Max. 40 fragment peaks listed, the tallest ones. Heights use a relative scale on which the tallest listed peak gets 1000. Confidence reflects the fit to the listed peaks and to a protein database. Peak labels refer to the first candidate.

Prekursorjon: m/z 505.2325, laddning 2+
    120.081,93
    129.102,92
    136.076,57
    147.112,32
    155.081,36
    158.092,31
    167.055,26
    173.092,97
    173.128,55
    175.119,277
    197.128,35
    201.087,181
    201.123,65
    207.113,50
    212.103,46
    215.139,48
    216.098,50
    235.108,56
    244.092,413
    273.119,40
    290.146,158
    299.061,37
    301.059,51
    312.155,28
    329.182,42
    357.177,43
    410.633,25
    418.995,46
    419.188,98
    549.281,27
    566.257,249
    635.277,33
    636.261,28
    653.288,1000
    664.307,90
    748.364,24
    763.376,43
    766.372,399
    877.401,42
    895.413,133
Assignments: y1+ +R 175.119, y2+ +D 290.146, y3+ +E 419.188, y4+ +F 566.257, y5+ +S 653.288, y6+ +I 766.372, y7+ +E 895.413, b2+ +[Carbamyl]-AE 244.092, b3+ +I 357.177, y1-NH3+ 158.092, y2-NH3+ 273.119, y5-H2O+ 635.277, y5-NH3+ 636.261, y6-H2O+ 748.364, y7-H2O+ 877.401, a2+ 216.098, a3+ 329.182, int. IS-CO 173.128, int. IS 201.123, int. SF-CO 207.113, int. SF 235.108, imm F 120.081
Likeliest peptide: [Carbamyl]-AEISFEDR, 0.85
PTMs: carbamylation on the N-terminus; Molecular formula: C42H64N12O17; Monoisotopic mass: 1008.4512 Da; Mass error: -0.8 ppm; Matched intensity: 77%; Cleavages seen: 7 of 7; Organism: Homo sapiens; Precursor neutral mass: 1008.450 Da

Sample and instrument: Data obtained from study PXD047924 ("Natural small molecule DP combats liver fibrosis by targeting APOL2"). The sample comes from Homo sapiens. Sample conditions: strain: LX-2; material: hepatic stellate cells (live-cell labeling); comparison: 10 µM DP-PT probe versus no-probe control. Protein cleavage by trypsin. Fragmentation: HCD; instrument: Q Exactive.